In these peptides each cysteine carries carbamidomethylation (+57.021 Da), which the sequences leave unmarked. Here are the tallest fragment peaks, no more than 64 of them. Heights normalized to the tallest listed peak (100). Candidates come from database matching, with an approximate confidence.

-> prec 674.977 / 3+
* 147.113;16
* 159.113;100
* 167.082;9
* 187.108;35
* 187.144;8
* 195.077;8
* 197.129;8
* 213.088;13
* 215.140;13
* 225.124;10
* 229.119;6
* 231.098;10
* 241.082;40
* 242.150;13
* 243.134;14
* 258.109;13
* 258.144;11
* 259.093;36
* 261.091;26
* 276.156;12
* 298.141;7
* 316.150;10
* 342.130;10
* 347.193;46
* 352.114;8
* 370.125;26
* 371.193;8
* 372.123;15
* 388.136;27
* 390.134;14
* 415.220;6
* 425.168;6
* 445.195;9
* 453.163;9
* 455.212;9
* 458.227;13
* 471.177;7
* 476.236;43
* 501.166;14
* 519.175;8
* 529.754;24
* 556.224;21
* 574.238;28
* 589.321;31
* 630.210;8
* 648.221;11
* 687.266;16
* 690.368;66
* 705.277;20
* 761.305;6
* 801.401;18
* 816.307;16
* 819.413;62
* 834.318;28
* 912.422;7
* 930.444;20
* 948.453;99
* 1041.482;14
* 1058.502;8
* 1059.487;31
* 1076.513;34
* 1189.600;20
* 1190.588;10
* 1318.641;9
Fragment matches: 147.11 (y1), 276.16 (y2), 347.19 (y3), 476.24 (y4), 589.32 (y5), 690.37 (y6), 819.41 (y7), 948.45 (y8), 1076.51 (y9), 1189.60 (y10), 1318.64 (y11), 187.11 (b2), 316.15 (b3), 445.20 (b4), 574.24 (b5), 705.28 (b6), 834.32 (b7), 258.14 (y2-18), 458.23 (y4-18), 801.40 (y7-18), 930.44 (y8-18), 1058.50 (y9-18), 1059.49 (y9-17), 529.75 (y9-18^2), 298.14 (b3-18), 556.22 (b5-18), 687.27 (b6-18), 816.31 (b7-18), 159.11 (a2), 187.14 (int TL-28), 197.13 (int TL-18), 213.09 (int ET-18), 215.14 (int TL), 225.12 (int EL-18), 229.12 (int VE), 231.10 (int ET), 241.08 (int EE-18), 242.15 (int LQ), 243.13 (int EL), 258.11 (int QE), 259.09 (int EE), 261.09 (int EM), 370.13 (int EEE-18), 371.19 (int ELQ), 372.12 (int EEM-18), 388.14 (int EEE), 390.13 (int EEM), 415.22 (int TLEA), 519.18 (int EEEM)
Putative peptide: SVEEEMELQEETLEAEK, 0.99
Mods: none; Molecular formula: C83H135N19O37S; Monoisotopic mass: 2021.8987 Da; Share of listed intensity explained: 90%; Bonds covered: 15 of 16; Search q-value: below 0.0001; Order not shown by the fragments: S1-V2

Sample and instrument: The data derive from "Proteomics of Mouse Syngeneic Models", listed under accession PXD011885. The sample was sourced from Mus musculus. Recorded for this sample: strain: F9; tumor type: teratocarcinoma; extract: membrane-enriched fraction. Proteolytic enzyme: trypsin. Mass spectrometer: Q Exactive. Fragmentation method: HCD.